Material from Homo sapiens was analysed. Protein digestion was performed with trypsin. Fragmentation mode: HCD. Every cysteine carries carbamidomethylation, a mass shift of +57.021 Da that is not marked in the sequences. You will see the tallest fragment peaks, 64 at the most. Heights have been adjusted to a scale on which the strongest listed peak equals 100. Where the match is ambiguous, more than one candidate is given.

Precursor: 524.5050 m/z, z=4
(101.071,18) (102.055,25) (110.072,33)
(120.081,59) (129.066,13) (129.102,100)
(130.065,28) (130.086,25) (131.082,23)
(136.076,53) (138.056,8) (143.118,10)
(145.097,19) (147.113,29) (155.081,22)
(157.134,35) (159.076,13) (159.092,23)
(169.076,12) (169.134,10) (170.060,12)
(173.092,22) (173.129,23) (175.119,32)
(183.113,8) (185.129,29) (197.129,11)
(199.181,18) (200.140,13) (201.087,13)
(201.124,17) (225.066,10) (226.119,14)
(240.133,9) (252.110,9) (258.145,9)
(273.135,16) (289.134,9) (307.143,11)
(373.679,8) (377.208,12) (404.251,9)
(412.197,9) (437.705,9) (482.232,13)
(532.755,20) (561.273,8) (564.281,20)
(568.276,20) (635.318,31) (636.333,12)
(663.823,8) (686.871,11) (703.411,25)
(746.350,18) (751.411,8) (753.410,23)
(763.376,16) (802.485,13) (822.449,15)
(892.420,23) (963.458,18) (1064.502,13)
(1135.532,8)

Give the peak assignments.
147.113,y1
404.251,y3
564.281,y4
635.318,y5
763.376,y6
892.420,y7
963.458,y8
482.232,y8²⁺
1064.502,y9
532.755,y9²⁺
1135.532,y10
568.276,y10²⁺
129.102,y1-H2O
130.086,y1-NH3
258.145,y2-H2O
746.350,y6-NH3
373.679,y6-NH3²⁺
437.705,y7-H2O²⁺
412.197,b3-NH3
273.135,a2
101.071,Imm-Q
102.055,Imm-E
159.092,Imm-W

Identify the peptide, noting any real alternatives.
NWKAM[Oxidation]EALATAEQACKEK
Assignment confidence: secure
Alternative assignments: n/a

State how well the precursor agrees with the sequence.
The calculated m/z is 524.5041, so the error is +1.7 ppm.

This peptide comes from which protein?
Ribosome-binding protein 1 (RRBP1, Q9P2E9), residues 1024 to 1041.